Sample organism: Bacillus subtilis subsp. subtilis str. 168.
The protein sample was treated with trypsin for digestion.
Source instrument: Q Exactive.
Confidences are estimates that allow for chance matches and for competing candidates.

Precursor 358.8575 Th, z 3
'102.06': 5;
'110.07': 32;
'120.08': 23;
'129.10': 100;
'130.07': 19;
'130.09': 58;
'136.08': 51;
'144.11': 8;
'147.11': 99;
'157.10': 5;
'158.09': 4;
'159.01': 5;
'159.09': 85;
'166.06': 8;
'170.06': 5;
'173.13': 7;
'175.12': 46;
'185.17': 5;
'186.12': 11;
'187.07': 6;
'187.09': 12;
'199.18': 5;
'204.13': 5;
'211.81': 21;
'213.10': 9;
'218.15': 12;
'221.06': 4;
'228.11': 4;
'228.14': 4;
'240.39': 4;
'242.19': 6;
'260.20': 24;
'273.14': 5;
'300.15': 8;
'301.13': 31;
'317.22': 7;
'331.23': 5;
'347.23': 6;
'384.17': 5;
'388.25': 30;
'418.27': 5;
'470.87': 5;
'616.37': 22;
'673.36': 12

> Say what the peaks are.
imm E = 102.06; y1-H2O = 129.10; y1-NH3 = 130.09; y1 = 147.11; imm W = 159.09; b2 = 186.12; y2 = 260.20; y3 = 331.23; y4 = 388.25

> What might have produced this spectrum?
GKDEAWGAIK
P(correct): 99%

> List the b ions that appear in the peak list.
b2.

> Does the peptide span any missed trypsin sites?
The number of missed sites is 1: after K2.

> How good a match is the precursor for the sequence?
+0.1 ppm, based on a calculated m/z of 358.8575.